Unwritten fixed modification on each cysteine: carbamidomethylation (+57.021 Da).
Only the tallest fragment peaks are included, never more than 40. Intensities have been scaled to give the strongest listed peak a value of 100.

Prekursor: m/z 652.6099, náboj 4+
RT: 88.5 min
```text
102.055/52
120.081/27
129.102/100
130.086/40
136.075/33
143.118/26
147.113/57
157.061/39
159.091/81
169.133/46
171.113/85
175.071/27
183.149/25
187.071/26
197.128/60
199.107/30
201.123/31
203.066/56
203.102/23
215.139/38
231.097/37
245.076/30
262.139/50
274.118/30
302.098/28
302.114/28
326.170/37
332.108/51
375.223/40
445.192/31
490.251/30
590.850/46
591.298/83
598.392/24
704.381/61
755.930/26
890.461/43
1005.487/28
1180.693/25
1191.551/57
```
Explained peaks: 147.113: y_1 | 598.392: y_6 | 1180.693: y_11 | 590.850: y_11 2+ | 203.066: b_2 | 332.108: b_3 | 445.192: b_4 | 129.102: y_1-H2O | 130.086: y_1-NH3 | 201.123: y_2-NH3 | 175.071: a_2 | 326.170: int. EVP | 102.055: immonium E
Top candidate: SDELLTPTQITEVPVEEKPIVAAK
Estimated probability: 90%
Modifications: none; Explained intensity: 34%; Bond coverage: 6 of 23; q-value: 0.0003; Observed mass: 2606.410 Da; Residues the ladder does not order: S1-D2, L5-V13, P14-K18, P19-A23
Probable co-eluting peptide: IGEDWITDLDK (2+, m/z 652.82): 171.113: b_2 | 262.139: y_2 | 375.223: y_3 | 490.251: y_4 | 591.298: y_5 | 704.381: y_6 | 890.461: y_7 | 1005.487: y_8 | 1191.551: y_10

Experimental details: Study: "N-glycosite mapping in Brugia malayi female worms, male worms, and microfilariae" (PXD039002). The specimen is from Brugia malayi. Sample details: material: microfilariae; time: microfilariae; treatment: PNGase F deglycosylation in 18O water; extract: total tryptic peptides (no enrichment). Proteins were subjected to digestion with trypsin. Acquired on Q Exactive with HCD.